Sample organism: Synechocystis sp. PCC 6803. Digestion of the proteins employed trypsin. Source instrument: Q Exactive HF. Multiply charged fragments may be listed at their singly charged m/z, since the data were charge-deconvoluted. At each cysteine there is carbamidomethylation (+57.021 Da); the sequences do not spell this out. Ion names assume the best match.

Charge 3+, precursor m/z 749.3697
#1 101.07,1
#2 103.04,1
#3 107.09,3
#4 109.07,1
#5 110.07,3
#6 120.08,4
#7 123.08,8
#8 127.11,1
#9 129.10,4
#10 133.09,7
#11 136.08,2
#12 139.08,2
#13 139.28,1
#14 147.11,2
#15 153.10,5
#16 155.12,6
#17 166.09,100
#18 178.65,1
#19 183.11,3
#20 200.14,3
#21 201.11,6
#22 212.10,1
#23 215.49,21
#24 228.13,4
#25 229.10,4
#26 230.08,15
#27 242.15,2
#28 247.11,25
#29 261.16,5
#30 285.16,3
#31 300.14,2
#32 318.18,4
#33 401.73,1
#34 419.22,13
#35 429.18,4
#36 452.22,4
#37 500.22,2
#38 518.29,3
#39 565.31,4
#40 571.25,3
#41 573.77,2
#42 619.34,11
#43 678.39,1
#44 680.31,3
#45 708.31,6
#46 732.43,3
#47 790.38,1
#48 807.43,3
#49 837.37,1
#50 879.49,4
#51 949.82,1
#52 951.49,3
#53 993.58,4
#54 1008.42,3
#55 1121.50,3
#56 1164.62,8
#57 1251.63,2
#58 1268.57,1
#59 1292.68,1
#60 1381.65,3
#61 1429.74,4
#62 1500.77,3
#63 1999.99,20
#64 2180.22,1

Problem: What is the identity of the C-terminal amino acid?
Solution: Lysine (K)

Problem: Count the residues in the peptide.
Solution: Residues: 21.

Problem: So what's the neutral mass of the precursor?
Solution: 2245.087 Da, which is the difference m/z − 1.00728 multiplied by 3.

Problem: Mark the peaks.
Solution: 147.11 is y1; 261.16 is y2; 318.18 is y3; 419.22 is y4; 518.29 is y5; 619.34 is y6; 732.43 is y7; 879.49 is y8; 1164.62 is y11; 1292.68 is y12; 1429.74 is y13; 1500.77 is y14; 1999.99 is y19; 247.11 is b2; 129.10 is y1-H2O; 183.11 is b2-CH4SO; 229.10 is b2-H2O; 300.14 is internal PMA; 429.18 is internal PMAE; 500.22 is internal PMAEA; 571.25 is internal PMAEAA; 101.07 is imm. Q; 110.07 is imm. H; 120.08 is imm. F

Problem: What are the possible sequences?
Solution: VM(+15.99)PMAEAAHQGDIFITVTGNK
ID confidence: secure

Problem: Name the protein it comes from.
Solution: Adenosylhomocysteinase (ahcY, P74008), residues 260 to 280.

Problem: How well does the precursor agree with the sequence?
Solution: Calculation gives m/z 749.3697, hence an error of +0.1 ppm.